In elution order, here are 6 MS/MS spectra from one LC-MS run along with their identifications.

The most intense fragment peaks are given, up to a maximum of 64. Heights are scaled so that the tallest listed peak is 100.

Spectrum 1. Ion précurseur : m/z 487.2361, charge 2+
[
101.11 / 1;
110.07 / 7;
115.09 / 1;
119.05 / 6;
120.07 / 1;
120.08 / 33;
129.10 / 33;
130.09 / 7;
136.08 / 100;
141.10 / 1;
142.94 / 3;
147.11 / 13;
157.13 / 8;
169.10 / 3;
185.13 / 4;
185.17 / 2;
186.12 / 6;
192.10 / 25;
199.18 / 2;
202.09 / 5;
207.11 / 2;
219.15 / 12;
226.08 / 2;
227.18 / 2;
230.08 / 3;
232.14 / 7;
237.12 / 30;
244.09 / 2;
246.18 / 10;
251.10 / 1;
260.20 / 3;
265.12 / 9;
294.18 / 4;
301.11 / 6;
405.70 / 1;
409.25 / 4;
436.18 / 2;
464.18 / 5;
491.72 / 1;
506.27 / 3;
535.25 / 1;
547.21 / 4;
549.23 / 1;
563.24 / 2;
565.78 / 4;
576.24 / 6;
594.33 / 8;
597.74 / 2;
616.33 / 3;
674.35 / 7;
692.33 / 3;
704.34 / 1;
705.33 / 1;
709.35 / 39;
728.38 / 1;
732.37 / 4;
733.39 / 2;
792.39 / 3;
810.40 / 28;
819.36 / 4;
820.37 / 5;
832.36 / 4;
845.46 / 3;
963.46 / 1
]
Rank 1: YTN[+0.9840]GQYVK
Estimated probability: 98%
Also possible: none
Theoretical neutral mass: 972.4553 Da
Explained intensity: 60%
Protein's organism: Homo sapiens
Explained peaks: 147.11 y1, 246.18 y2, 409.25 y3, 594.33 y5, 709.35 y6, 810.40 y7, 405.70 y7++, 265.12 b2, 129.10 y1-H2O, 130.09 y1-NH3, 692.33 y6-NH3, 792.39 y7-H2O, 547.21 b5-H2O, 237.12 a2, 301.11 int(N[+0.9840]GQ), 464.18 int(N[+0.9840]GQY), 101.11 imm. K, 136.08 imm. Y

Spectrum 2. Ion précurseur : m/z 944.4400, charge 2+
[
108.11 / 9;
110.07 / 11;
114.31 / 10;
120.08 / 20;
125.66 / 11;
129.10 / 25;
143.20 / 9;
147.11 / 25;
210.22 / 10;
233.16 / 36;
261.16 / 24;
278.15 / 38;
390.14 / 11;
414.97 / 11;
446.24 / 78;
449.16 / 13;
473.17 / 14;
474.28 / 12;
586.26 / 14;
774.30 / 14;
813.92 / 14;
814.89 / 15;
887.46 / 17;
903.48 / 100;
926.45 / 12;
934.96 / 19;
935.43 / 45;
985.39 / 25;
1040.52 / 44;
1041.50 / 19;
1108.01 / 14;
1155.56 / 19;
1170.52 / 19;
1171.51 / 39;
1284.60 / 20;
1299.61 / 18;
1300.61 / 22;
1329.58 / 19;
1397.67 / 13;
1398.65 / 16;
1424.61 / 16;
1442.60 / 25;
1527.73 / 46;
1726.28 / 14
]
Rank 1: EMETLEDHPVFNPAMK
Estimated probability: 99%
Also possible: none
Theoretical neutral mass: 1886.8543 Da
Explained intensity: 54%
Protein's organism: Homo sapiens
Explained peaks: 147.11 y1, 278.15 y2, 446.24 y4, 903.48 y8, 1040.52 y9, 1155.56 y10, 1284.60 y11, 1397.67 y12, 390.14 b3, 985.39 b8, 1442.60 b12, 129.10 y1-H2O, 473.17 b4-H2O, 586.26 b5-H2O, 1424.61 b12-H2O, 935.43 prec-H2O++, 110.07 imm. H, 120.08 imm. F

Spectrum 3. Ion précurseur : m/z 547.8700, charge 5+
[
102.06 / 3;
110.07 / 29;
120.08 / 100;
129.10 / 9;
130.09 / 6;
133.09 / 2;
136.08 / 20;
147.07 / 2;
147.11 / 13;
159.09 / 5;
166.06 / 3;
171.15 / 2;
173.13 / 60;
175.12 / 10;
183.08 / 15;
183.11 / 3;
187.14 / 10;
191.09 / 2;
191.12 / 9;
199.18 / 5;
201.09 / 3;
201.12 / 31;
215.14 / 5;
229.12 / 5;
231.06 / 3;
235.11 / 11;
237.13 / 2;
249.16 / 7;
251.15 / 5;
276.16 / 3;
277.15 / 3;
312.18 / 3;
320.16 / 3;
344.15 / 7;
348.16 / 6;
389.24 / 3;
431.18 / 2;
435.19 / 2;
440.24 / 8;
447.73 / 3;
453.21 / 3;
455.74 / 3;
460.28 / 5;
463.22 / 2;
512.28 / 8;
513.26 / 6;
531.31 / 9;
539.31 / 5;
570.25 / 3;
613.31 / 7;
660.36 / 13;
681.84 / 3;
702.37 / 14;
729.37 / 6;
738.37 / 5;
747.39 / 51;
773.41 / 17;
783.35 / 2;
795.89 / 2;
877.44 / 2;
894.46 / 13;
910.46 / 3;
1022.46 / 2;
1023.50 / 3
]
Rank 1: LSLDDFPDNKDIHSDLHAYVQHR
Estimated probability: 99%
Also possible: none
Theoretical neutral mass: 2734.3099 Da
Explained intensity: 61%
Protein's organism: Homo sapiens
Explained peaks: 175.12 y1, 312.18 y2, 440.24 y3, 539.31 y4, 702.37 y5, 773.41 y6, 910.46 y7, 455.74 y7++, 512.28 y8++, 613.31 y10++, 681.84 y11++, 738.37 y12++, 795.89 y13++, 201.12 b2, 729.37 y12-H2O++, 183.11 b2-H2O, 173.13 a2, 229.12 int(LD), 231.06 int(DD), 235.11 int(AY), 251.15 int(IH), 344.15 int(LDD), 431.18 int(SLDD), 453.21 int(DIHS), 570.25 int(PDNKD), 110.07 imm. H, 120.08 imm. F, 136.08 imm. Y

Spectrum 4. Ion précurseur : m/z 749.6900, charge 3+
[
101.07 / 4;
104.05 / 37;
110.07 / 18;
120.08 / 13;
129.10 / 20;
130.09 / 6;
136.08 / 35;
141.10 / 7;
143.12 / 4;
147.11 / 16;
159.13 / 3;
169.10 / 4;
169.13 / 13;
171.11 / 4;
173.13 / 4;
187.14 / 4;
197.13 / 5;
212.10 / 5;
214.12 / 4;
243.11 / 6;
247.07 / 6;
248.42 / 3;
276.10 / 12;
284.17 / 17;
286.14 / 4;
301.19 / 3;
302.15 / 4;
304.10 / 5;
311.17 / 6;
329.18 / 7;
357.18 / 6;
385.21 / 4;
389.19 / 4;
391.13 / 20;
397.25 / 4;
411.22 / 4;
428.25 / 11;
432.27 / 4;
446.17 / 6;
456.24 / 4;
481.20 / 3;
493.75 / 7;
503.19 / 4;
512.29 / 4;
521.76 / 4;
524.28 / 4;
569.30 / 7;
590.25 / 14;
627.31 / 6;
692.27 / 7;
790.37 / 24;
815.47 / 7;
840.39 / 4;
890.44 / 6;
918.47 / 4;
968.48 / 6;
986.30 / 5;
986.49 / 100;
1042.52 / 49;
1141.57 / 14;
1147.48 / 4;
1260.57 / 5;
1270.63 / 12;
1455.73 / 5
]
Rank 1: SGMDMGIVNAGNLPVYDDIHK selected as M+1
Estimated probability: 90%
Also possible: none
Theoretical neutral mass: 2245.0507 Da
Explained intensity: 74%
Protein's organism: Homo sapiens
Explained peaks: 147.11 y1, 284.17 y2, 397.25 y3, 512.29 y4, 627.31 y5, 790.37 y6, 986.49 y8, 493.75 y8++, 1270.63 y11, 1455.73 y13, 276.10 b3, 391.13 b4, 692.27 b7, 1147.48 b12, 1260.57 b13, 129.10 y1-H2O, 130.09 y1-NH3, 968.48 y8-H2O, 1042.52 y19-H2O++, 143.12 int(GI-CO), 169.13 int(PV-CO), 171.11 int(GI), 197.13 int(PV), 214.12 int(VN), 243.11 int(NAG), 247.07 int(MD), 302.15 int(MGI), 304.10 int(GMD), 481.20 int(DDIH), 590.25 int(PVYDD), 104.05 imm. M, 110.07 imm. H, 136.08 imm. Y

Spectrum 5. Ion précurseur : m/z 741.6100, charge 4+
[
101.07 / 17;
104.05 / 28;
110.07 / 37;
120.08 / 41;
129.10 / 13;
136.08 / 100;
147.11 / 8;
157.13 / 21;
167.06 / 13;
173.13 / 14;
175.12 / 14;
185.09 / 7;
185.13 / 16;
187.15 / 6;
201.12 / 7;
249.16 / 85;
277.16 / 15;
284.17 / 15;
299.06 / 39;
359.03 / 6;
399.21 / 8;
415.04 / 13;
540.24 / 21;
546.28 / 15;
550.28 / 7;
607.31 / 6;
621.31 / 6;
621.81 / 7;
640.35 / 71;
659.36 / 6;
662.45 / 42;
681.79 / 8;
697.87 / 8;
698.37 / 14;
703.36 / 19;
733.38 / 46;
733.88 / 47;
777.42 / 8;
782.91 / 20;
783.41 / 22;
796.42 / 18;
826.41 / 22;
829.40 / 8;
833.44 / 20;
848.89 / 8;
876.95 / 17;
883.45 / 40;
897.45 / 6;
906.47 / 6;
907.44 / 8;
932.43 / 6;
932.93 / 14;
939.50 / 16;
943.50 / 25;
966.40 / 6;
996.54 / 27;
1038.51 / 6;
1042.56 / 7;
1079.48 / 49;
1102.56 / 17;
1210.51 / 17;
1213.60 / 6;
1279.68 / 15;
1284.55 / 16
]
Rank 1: IAQNDHDLGDMSTVADPSVISHLFSHR selected as M+1
Estimated probability: 90%
Also possible: none
Theoretical neutral mass: 2961.4039 Da
Explained intensity: 54%
Protein's organism: Homo sapiens
Explained peaks: 175.12 y1, 399.21 y3, 546.28 y4, 659.36 y5, 796.42 y6, 883.45 y7, 996.54 y8, 1279.68 y11, 640.35 y11++, 697.87 y12++, 733.38 y13++, 782.91 y14++, 833.44 y15++, 876.95 y16++, 185.13 b2, 907.44 b8, 1079.48 b10, 540.24 b10++, 1210.51 b11, 157.13 a2, 173.13 int(TV-CO), 185.09 int(PS), 201.12 int(TV), 101.07 imm. Q, 104.05 imm. M, 110.07 imm. H, 120.08 imm. F, 698.37 y12++ 13C, 733.88 y13++ 13C, 783.41 y14++ 13C

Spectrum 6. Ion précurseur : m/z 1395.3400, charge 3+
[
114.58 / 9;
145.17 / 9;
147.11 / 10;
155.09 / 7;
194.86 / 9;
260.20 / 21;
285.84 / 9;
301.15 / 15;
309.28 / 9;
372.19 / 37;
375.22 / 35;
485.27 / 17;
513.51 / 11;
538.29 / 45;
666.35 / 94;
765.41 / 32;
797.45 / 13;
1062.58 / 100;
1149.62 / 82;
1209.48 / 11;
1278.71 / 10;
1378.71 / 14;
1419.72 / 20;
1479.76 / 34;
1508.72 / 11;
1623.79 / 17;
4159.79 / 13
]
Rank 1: TAQALAQLAAQHSQSGSTTTSSWDMGSTTQSPSLVQYDLK selected as M+1
Estimated probability: 90%
Also possible: none
Theoretical neutral mass: 4181.9811 Da
Explained intensity: 86%
Protein's organism: Homo sapiens
Explained peaks: 147.11 y1, 260.20 y2, 375.22 y3, 538.29 y4, 666.35 y5, 765.41 y6, 1062.58 y9, 1149.62 y10, 1378.71 y12, 1479.76 y13, 1623.79 y15, 301.15 b3, 372.19 b4, 485.27 b5, 797.45 b8, 1419.72 b14, 1508.72 b30-H2O++

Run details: Species: Homo sapiens. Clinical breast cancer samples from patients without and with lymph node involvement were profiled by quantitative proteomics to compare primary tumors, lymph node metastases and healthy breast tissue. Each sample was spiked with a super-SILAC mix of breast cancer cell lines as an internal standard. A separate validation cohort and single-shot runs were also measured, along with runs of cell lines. The sample: strain: MCF7; material: cell line. Digestion was done with trypsin. Fragmentation | HCD.